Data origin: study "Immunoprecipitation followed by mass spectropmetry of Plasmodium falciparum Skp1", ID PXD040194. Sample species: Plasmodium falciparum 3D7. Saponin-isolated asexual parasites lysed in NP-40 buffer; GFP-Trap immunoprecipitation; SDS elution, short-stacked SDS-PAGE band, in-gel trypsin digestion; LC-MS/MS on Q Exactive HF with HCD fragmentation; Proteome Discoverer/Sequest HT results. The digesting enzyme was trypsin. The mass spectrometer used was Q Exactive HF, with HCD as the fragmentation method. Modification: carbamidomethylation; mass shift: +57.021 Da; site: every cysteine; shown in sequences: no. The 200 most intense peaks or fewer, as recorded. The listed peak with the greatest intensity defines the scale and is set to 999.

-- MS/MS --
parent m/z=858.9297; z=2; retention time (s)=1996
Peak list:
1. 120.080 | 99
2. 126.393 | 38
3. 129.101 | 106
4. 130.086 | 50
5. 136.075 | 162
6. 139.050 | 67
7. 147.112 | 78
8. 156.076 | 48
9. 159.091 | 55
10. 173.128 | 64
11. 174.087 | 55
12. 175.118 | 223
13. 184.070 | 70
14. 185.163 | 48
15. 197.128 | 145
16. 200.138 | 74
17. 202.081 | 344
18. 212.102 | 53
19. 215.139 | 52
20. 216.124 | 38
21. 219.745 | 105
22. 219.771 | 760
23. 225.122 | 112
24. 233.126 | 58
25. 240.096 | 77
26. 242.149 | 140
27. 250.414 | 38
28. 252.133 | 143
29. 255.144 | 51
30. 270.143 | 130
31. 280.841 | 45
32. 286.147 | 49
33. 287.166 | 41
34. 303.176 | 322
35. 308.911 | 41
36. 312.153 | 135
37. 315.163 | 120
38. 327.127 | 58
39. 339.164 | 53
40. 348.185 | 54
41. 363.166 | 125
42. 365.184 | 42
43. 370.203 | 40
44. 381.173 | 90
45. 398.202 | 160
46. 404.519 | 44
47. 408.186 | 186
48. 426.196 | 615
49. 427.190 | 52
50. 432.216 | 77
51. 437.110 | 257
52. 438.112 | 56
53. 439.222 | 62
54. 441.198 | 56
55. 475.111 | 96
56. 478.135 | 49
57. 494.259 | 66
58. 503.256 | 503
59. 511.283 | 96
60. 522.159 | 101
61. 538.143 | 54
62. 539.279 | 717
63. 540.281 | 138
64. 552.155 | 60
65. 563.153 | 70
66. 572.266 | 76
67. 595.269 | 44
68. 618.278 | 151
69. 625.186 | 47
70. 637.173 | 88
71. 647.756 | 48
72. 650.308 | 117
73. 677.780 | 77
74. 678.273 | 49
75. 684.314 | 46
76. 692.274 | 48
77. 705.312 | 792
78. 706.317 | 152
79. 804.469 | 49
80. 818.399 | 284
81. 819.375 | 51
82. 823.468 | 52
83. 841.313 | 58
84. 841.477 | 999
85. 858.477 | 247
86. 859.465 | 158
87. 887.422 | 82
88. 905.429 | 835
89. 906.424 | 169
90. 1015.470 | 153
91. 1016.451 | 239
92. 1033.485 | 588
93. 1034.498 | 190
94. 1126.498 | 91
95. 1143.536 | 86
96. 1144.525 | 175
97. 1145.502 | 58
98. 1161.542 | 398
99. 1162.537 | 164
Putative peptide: QISNLQQSISDAEQR
Chance of being right: 99%
Modifications: none; Elemental formula: C69H117N23O28; Precursor error: +0.6 ppm; Bonds covered: 11 of 14; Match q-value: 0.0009; Protein match: Keratin, type II cytoskeletal 1 (KRT1, P04264); Organism: Homo sapiens; Measured neutral mass: 1715.845 Da; Stretches of unproven order: Q1-I2, S3-L5
Fragment assignments:
m/z 175.118: y_1
m/z 303.176: y_2
m/z 432.216: y_3
m/z 503.256: y_4
m/z 618.278: y_5
m/z 705.312: y_6
m/z 818.399: y_7
m/z 905.429: y_8
m/z 1033.485: y_9
m/z 1161.542: y_10
m/z 242.149: b_2
m/z 286.147: y_2-NH3
m/z 887.422: y_8-H2O
m/z 1015.470: y_9-H2O
m/z 1016.451: y_9-NH3
m/z 1143.536: y_10-H2O
m/z 1144.525: y_10-NH3
m/z 572.266: y_10-H2O^2
m/z 225.122: b_2-NH3
m/z 312.153: b_3-NH3
m/z 426.196: b_4-NH3
m/z 539.279: b_5-NH3
m/z 174.087: internal-SN-CO
m/z 184.070: internal-SN-H2O
m/z 202.081: internal-SN
m/z 315.163: internal-ISN
m/z 540.281: b_5-NH3 M+1
m/z 706.317: y_6 M+1
m/z 906.424: y_8 M+1
m/z 1034.498: y_9 M+1
m/z 1162.537: y_10 M+1